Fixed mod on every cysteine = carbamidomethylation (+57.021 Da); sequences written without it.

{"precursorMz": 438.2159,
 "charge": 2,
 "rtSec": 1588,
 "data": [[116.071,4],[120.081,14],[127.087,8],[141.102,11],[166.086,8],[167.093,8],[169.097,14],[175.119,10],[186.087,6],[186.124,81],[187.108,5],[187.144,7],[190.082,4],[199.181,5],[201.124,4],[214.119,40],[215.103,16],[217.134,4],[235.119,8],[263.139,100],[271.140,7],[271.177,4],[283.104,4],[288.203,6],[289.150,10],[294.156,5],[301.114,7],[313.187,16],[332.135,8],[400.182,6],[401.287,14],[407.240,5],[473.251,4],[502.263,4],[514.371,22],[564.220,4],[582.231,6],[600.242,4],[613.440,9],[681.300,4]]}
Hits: {"NVVDGQPF": "probable"}
Elemental formula: C39H58N10O13; Precursor error: -1.4 ppm
Labelled peaks: 166.086 y1; 263.139 y2; 214.119 b2; 313.187 b3; 186.124 a2; 186.087 internal GQ; 187.108 internal VD-CO; 215.103 internal VD; 301.114 internal DGQ; 400.182 internal VDGQ; 120.081 imm(F)

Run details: Material from Homo sapiens was analysed. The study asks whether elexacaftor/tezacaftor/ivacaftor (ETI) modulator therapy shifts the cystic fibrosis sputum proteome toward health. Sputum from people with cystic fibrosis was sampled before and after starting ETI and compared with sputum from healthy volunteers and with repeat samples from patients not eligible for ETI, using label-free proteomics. Recorded for this sample: material: sputum. Enzyme: trypsin. Run on Q Exactive HF.